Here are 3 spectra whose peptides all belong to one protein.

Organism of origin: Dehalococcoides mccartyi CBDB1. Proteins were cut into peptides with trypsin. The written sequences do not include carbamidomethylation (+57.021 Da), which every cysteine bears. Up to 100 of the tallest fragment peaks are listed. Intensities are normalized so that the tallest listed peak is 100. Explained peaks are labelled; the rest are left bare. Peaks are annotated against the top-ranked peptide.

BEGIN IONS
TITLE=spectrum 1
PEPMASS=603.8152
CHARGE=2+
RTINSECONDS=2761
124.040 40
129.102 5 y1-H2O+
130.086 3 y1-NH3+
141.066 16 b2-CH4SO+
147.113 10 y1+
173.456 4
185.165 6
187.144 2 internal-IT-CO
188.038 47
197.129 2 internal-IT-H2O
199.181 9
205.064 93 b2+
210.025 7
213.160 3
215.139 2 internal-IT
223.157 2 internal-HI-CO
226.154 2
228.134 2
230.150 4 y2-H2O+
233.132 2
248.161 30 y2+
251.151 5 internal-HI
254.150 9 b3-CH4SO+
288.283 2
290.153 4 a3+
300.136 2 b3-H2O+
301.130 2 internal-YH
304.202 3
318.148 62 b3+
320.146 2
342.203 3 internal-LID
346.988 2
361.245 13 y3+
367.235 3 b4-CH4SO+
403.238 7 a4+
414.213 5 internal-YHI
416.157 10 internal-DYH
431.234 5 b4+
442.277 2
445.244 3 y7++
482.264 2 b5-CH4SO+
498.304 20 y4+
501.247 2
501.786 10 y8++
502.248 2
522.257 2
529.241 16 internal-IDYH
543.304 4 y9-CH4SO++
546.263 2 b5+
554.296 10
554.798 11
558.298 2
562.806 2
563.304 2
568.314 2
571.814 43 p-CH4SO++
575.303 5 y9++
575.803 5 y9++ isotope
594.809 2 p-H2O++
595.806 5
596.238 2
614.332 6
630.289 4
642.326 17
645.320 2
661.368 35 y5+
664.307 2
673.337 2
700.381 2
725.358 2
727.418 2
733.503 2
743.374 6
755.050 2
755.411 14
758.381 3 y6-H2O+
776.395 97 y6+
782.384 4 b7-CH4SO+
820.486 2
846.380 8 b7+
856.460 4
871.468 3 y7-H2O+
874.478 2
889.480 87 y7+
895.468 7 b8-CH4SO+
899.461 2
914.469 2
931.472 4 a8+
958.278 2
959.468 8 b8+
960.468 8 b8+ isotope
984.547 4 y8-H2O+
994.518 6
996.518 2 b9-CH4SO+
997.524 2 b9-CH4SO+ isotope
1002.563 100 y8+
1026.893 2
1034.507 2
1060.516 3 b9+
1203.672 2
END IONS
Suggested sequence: GM(ox)LIDYHITK
P(correct): 99%

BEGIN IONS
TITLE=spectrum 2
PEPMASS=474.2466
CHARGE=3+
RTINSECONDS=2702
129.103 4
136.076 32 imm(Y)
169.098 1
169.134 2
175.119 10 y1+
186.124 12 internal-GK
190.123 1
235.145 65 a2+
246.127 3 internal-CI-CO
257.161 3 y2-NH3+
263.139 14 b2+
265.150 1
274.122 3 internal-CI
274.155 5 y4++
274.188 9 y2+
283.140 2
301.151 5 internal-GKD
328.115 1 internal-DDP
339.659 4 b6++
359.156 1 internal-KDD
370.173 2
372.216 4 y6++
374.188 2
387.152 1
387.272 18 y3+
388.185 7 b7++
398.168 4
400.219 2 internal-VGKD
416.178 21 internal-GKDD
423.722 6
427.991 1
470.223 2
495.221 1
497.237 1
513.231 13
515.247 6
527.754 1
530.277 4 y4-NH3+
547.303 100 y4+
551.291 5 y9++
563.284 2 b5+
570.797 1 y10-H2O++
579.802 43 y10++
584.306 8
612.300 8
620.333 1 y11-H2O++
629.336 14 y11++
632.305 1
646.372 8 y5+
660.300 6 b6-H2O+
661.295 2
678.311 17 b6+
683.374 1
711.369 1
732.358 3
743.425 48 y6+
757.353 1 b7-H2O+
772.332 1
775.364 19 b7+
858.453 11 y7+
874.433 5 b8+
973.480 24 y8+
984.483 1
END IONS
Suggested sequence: YVGKDDPVCIVR
P(correct): 99%

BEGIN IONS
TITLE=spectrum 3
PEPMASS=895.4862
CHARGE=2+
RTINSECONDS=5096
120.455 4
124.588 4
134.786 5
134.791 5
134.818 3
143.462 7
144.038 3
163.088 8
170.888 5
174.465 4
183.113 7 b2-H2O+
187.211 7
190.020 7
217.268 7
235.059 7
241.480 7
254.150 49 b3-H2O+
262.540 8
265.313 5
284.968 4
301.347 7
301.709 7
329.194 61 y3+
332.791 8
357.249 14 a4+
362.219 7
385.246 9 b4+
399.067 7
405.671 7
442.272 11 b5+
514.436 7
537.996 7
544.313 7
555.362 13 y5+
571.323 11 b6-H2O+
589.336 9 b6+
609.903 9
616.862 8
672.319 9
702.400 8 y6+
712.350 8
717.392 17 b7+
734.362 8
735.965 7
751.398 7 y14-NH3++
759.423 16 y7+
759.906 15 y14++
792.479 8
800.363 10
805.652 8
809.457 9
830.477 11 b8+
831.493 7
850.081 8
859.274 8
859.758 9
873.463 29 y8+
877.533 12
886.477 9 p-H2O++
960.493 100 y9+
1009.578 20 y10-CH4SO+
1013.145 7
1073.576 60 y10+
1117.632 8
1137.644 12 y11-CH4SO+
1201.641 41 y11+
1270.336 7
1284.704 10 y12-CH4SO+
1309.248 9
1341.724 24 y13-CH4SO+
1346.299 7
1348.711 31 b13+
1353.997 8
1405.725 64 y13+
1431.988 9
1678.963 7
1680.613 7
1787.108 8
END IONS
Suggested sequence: VTALGFQLSNGM(ox)LIGPR
P(correct): 99%

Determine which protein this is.
Fructose-1,6-bisphosphate aldolase/phosphatase (fbp, A0A916NZ79).

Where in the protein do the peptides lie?
GMLIDYHITK (40-49), YVGKDDPVCIVR (227-238), VTALGFQLSNGMLIGPR (290-306).

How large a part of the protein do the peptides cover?
They cover 39 of 365 residues (11%).